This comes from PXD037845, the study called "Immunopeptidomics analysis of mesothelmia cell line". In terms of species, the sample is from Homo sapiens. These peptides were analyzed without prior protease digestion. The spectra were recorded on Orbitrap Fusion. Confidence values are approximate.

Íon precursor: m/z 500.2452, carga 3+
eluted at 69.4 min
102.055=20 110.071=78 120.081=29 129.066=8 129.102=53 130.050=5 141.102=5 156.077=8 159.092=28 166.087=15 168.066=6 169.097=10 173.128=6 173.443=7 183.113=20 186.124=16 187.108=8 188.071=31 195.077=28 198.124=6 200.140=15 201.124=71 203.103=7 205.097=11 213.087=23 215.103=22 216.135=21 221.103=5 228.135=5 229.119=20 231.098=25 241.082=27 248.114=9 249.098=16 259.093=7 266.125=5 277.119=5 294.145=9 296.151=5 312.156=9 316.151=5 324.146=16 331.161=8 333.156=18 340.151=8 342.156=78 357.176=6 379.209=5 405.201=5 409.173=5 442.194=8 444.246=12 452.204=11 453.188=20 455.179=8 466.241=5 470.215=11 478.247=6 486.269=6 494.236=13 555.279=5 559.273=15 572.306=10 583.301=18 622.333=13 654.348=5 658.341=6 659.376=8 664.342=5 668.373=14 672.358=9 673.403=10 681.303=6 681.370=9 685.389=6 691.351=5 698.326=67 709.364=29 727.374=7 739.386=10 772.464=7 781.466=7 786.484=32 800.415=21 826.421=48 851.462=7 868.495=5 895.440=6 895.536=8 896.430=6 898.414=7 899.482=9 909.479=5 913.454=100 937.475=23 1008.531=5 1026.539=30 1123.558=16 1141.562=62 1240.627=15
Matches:
1. EEVDLSKDIQHW (prob. 0.99)
Calculated mass: 1497.7100 Da
Annotation: a1 (102.06) | imm. H (110.07) | imm. W (159.09) | int. LS-CO (173.13) | int. LS-H2O (183.11) | int. VD-CO (187.11) | int. SK-H2O (198.12) | int. LS (201.12) | y1 (205.10) | int. VD (215.10) | int. SK (216.14) | int. EV (229.12) | a2 (231.10) | b2-H2O (241.08) | b2 (259.09) | int. QH (266.13) | int. DLS (316.15) | y2-H2O (324.15) | int. SKD (331.16) | b3-H2O (340.15) | y2 (342.16) | int. DIQ (357.18) | int. IQH (379.21) | y6-NH3++ (405.20) | int. DLSK (444.25) | y3-H2O (452.20) | y3-NH3 (453.19) | b4-H2O (455.18) | y3 (470.22) | prec-H2O+++ (494.24) | y4 (583.30) | y5-NH3 (681.30) | y5 (698.33) | y6 (826.42) | y7-H2O (895.44) | y7-NH3 (896.43) | b8-H2O (898.41) | y7 (913.45) | y8-H2O (1008.53) | y8 (1026.54) | y9-H2O (1123.56) | y9 (1141.56) | y10 (1240.63)